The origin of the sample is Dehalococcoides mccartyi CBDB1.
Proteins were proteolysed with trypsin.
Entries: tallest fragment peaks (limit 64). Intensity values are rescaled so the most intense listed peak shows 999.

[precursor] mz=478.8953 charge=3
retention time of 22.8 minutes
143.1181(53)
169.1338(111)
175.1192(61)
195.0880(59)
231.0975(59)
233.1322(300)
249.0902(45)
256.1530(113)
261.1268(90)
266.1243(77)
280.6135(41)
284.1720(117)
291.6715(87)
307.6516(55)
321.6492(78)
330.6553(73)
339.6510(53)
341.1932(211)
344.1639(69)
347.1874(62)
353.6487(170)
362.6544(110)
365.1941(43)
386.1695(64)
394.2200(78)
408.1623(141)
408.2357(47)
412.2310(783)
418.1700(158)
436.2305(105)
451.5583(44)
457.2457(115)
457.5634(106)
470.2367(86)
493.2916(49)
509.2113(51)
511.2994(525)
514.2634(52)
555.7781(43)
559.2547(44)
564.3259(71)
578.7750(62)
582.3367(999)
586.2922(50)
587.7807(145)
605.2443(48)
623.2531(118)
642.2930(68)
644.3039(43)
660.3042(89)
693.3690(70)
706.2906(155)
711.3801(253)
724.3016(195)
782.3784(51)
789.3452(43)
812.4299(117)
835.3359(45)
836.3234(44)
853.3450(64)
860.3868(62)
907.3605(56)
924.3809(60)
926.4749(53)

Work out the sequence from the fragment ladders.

The neutral mass calculated from the precursor m/z 478.8953 and charge 3+ is 1433.664 Da.

In the y series, reading runs from the C-terminus and begins at water plus a proton (19.018):
y2 284.1720: +265.1542 = a gap that fits H + K (order open)
y3 341.1932: +57.0212 = G
y4 412.2310: +71.0378 = A
y5 511.2994: +99.0684 = V
y6 582.3367: +71.0373 = A
y7 711.3801: +129.0434 = E
y8 812.4299: +101.0498 = T
y9 926.4749: +114.0450 = N
From the last y ion to the intact peptide (MH+): 508.20 = a stretch of undetermined residues

b ladder as read from the N-terminus, with a proton (1.007) as the base:
b2 261.1268: +260.1195 = a gap that fits L/I + M(+15.99), or P + Y (order open)
b3 408.1623: +147.0355 = M(+15.99)
b4 509.2113: +101.0490 = T
b5 623.2531: +114.0418 = N
b6 724.3016: +101.0485 = T
b7 853.3450: +129.0434 = E
b8 924.3809: +71.0359 = A

What the steps support is <260.1195>M(ox)TNTEAVAG<265.1542>; they leave the rest open.

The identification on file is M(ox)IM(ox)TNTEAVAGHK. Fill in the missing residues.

The gap of 260.1195 is M(ox)I, calculated 260.119.
The gap of 265.1542 is HK, calculated 265.154.
Its calculated mass is 1433.664 Da, and the precursor gives 1433.664.

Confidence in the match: firm
Ions assigned:
195.0880,int(GH)
231.0975,int(TE)
233.1322,a2
249.0902,int(M(ox)T)
256.1530,y5(2+)
261.1268,b2
266.1243,int(AGH)
284.1720,y2
291.6715,y6(2+)
341.1932,y3
344.1639,b3-CH4SO
347.1874,y7-H2O(2+)
365.1941,int(VAGH)
394.2200,y4-H2O
408.1623,b3
412.2310,y4
457.5634,p-CH4SO(3+)
509.2113,b4
511.2994,y5
514.2634,y10(2+)
555.7781,y11-CH4SO(2+)
559.2547,b5-CH4SO
578.7750,y11-H2O(2+)
582.3367,y6
587.7807,y11(2+)
605.2443,b5-H2O
623.2531,b5
660.3042,b6-CH4SO
693.3690,y7-H2O
706.2906,b6-H2O
711.3801,y7
724.3016,b6
789.3452,b7-CH4SO
812.4299,y8
835.3359,b7-H2O
836.3234,b7-NH3
853.3450,b7
860.3868,b8-CH4SO
907.3605,b8-NH3
924.3809,b8
926.4749,y9